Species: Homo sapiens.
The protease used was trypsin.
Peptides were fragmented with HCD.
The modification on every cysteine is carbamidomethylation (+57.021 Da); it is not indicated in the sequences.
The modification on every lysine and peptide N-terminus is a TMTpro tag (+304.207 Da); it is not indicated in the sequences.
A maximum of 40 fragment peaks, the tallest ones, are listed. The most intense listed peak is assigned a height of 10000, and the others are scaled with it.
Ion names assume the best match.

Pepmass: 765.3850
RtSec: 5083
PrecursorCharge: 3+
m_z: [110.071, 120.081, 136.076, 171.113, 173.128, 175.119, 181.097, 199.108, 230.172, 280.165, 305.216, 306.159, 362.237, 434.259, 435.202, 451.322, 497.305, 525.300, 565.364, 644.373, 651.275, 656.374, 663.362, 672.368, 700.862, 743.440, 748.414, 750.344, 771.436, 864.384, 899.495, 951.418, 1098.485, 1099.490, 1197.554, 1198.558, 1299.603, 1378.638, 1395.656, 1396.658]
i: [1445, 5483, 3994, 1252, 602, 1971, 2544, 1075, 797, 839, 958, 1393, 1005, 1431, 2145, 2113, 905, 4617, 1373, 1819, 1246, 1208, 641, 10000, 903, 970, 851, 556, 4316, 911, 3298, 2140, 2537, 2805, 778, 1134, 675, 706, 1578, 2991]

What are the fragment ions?
120.081 -> imm F; 136.076 -> imm Y; 171.113 -> PT-CO internal; 175.119 -> y1; 181.097 -> PT-H2O internal; 199.108 -> PT internal; 305.216 -> whole tag; 306.159 -> y2; 362.237 -> b1; 435.202 -> y3; 497.305 -> a2; 525.300 -> b2; 644.373 -> a3; 651.275 -> y5; 672.368 -> b3; 743.440 -> a4; 750.344 -> y6; 771.436 -> b4; 864.384 -> y7; 899.495 -> b5; 951.418 -> y8; 1098.485 -> y9; 1099.490 -> y9 13C; 1197.554 -> y10; 1198.558 -> y10 13C; 1378.638 -> y12-NH3; 1395.656 -> y12

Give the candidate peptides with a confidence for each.
GYFVQPTVFSNVTDEMR [0.99]

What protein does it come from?
Aldehyde dehydrogenase 1A1 (ALDH1A1, P00352), residues 379 to 395.

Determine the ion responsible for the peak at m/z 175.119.
The peak at m/z 175.119 comes from y1, that is, the last residue (R), charge 1+.

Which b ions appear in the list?
b1, b2, b3, b4 and b5.